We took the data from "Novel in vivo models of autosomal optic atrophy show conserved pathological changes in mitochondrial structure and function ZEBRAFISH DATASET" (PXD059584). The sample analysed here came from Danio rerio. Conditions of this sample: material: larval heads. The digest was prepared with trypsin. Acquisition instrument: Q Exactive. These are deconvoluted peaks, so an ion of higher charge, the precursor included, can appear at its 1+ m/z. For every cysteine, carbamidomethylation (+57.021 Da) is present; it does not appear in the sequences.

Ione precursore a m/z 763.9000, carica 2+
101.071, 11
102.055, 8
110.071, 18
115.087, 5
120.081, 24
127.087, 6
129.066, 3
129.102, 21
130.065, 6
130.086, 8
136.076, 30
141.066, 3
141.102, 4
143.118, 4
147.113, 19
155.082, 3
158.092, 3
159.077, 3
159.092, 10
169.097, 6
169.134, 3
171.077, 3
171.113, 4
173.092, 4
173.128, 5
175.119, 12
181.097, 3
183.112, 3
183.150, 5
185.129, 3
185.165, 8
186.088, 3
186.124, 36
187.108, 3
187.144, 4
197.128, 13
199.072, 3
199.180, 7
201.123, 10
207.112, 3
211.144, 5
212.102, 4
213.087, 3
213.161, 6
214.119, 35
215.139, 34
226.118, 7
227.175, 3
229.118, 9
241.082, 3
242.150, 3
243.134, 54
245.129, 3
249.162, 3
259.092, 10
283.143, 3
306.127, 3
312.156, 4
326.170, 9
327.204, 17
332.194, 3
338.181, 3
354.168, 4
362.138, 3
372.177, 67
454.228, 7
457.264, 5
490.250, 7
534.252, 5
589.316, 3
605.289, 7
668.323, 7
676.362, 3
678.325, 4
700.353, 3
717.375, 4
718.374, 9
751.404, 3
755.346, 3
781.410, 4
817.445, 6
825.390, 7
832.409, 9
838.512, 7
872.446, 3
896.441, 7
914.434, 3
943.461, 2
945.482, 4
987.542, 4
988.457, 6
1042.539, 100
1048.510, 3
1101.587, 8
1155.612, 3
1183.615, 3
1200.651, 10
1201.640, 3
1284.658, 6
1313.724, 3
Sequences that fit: {"IEEIPLDQVDLDK": 0.99}
Modified residues: none
Monoisotopic mass: 1525.7876 Da
Mass error: -1.4 ppm
Matched intensity: 43%
Cleavages seen: 9 of 12
Taxon: Danio rerio
Order taken from the database: I1-E2, D10-D12
Peak assignments: 147.113 y1 | 490.250 y4 | 589.316 y5 | 717.375 y6 | 832.409 y7 | 945.482 y8 | 1042.539 y9 | 1155.612 y10 | 1284.658 y11 | 243.134 b2 | 372.177 b3 | 129.102 y1-H2O | 130.086 y1-NH3 | 700.353 y6-NH3 | 354.168 b3-H2O | 215.139 a2 | 326.170 internal PLD | 454.228 internal PLDQ | 668.323 internal PLDQVD | 101.071 immonium Q | 102.055 immonium E